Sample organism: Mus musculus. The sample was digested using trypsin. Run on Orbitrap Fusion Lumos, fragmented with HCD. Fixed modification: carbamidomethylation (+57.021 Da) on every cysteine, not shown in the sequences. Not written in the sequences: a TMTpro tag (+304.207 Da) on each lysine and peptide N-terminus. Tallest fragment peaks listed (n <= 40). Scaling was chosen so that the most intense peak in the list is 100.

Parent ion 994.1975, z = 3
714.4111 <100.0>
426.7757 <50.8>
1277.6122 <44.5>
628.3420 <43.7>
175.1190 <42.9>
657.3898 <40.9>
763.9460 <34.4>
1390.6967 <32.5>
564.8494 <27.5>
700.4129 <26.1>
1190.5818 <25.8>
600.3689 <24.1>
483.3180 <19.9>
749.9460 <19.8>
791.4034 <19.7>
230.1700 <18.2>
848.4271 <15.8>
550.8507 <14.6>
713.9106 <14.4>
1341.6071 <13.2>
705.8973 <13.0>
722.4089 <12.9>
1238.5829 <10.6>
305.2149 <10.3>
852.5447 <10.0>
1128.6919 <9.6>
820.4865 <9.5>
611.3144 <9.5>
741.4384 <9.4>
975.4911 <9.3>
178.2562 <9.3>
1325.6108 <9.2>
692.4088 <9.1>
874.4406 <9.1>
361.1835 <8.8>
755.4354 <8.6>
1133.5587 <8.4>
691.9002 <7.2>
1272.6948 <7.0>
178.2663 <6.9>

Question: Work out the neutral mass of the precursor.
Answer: With 1.00728 as the proton mass, (m/z − 1.00728) × 3 = 2979.571 Da.

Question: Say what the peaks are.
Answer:
ion	m/z
b7++	714.4111
b2++	426.7757
y13-CH4SO	1277.6122
y6	628.3420
y1	175.1190
b6++	657.3898
b8++	763.9460
y14-CH4SO	1390.6967
b4++	564.8494
y12-CH4SO	1190.5818
b5++	600.3689
b3++	483.3180
y7	791.4034
y13	1341.6071
b7-NH3++	705.8973
intact tag	305.2149
b2	852.5447
b4	1128.6919
b9++	820.4865
y6-NH3	611.3144
y9-CH4SO	975.4911
y8-CH4SO	874.4406
y3	361.1835
b8-NH3++	755.4354
y11-CH4SO	1133.5587

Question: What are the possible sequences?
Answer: KDLYANNVLSGGTTM(+15.99)YPGIADR [very strong]

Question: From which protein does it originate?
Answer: Actin, aortic smooth muscle (Acta2, P62737), residues 293 to 314 (not unique: other genes encoding it, 3).

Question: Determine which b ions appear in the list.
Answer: b2, b3, b4, b5, b6, b7, b8 and b9.